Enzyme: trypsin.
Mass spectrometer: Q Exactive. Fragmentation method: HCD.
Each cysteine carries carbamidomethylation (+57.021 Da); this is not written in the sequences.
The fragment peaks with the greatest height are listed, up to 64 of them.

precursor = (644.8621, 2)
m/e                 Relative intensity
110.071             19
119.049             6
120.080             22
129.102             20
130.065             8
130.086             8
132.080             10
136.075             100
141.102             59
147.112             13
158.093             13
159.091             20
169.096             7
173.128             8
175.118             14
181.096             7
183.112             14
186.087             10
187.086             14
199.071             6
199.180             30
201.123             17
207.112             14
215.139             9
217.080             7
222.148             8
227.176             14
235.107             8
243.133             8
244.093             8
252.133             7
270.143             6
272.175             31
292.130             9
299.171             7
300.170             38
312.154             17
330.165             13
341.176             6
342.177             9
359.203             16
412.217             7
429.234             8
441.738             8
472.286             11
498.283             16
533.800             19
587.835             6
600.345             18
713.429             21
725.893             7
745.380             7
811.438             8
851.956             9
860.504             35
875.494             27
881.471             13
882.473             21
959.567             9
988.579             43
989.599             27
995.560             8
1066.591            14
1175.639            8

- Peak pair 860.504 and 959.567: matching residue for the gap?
  The gap comes to 99.063. The residue that fits is valine (V), residue mass 99.068.

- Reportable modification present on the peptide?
  None.

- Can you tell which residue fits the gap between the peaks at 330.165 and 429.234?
  Here the gap is 99.069, a match for valine (V) with its residue mass of 99.068.

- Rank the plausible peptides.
  LSEVFIQLPSR [0.99]

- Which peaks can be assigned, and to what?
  {"120.080": "imm. F", "158.093": "y1-NH3", "173.128": "a2", "175.118": "y1", "183.112": "b2-H2O", "201.123": "b2", "312.154": "b3-H2O", "330.165": "b3", "342.177": "y3-NH3", "359.203": "y3", "429.234": "b4", "472.286": "y4", "600.345": "y5", "713.429": "y6", "860.504": "y7", "959.567": "y8", "1175.639": "y10"}